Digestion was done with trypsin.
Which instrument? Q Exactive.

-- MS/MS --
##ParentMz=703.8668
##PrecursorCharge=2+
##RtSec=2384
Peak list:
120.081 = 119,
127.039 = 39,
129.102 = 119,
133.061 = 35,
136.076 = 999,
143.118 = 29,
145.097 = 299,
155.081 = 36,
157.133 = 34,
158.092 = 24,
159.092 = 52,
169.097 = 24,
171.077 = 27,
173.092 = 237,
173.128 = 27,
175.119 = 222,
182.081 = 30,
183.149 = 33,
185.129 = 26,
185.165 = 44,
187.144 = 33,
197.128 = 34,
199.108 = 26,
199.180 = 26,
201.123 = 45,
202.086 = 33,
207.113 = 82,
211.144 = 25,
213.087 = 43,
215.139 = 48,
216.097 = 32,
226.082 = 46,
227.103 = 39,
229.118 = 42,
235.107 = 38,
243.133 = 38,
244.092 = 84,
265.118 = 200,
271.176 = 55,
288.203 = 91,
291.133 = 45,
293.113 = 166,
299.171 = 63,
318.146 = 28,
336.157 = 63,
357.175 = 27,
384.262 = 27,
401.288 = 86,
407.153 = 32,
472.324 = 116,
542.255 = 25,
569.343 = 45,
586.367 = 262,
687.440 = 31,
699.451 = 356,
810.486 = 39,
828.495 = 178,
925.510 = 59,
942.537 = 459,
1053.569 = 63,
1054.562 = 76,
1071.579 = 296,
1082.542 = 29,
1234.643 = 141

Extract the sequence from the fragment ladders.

For precursor m/z 703.8668 and charge 2+: neutral mass 1405.719 Da.

We read the y series from the C-terminus, starting from water plus a proton (19.018):
y1 175.119: +156.101 = R
y2 288.203: +113.084 = L/I
y3 401.288: +113.085 = L/I
y4 472.324: +71.036 = A
y5 586.367: +114.043 = N
y6 699.451: +113.084 = L/I
y7 828.495: +129.044 = E
y8 942.537: +114.042 = N
y9 1071.579: +129.042 = E
y10 1234.643: +163.064 = Y
What remains between the final y ion and the whole peptide (MH+)? 172.08 = perhaps A + T (order unknown)

b ions read from the N-terminal end; the starting point is a proton (1.007):
b2 173.092: +172.085 = perhaps A + T (order unknown)
b3 336.157: +163.065 = Y

The steps fix [172.085]YENELNALLR, where a mass stands for residues that they leave open. L is written for L/I.

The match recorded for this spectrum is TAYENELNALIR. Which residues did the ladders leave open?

172.085: TA, 172.085 by calculation
Calculated mass 1405.720 Da; observed 1405.719 Da.

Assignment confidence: 99%
Ion assignments: {"136.076": "immonium Y", "145.097": "a2+", "155.081": "b2-H2O+", "157.133": "AL-CO internal", "158.092": "y1-NH3+", "173.092": "b2+", "175.119": "y1+", "185.129": "AL internal", "207.113": "AY-CO internal", "215.139": "EL-CO internal", "216.097": "EN-CO internal", "226.082": "EN-H2O internal", "235.107": "AY internal", "243.133": "EL internal", "244.092": "EN internal", "265.118": "YE-CO internal", "271.176": "y2-NH3+", "288.203": "y2+", "293.113": "YE internal", "299.171": "LNA internal", "318.146": "b3-H2O+", "336.157": "b3+", "357.175": "NEL internal", "384.262": "y3-NH3+", "401.288": "y3+", "407.153": "YEN internal", "472.324": "y4+", "569.343": "y5-NH3+", "586.367": "y5+", "699.451": "y6+", "810.486": "y7-H2O+", "828.495": "y7+", "925.510": "y8-NH3+", "942.537": "y8+", "1053.569": "y9-H2O+", "1054.562": "y9-NH3+", "1071.579": "y9+", "1234.643": "y10+"}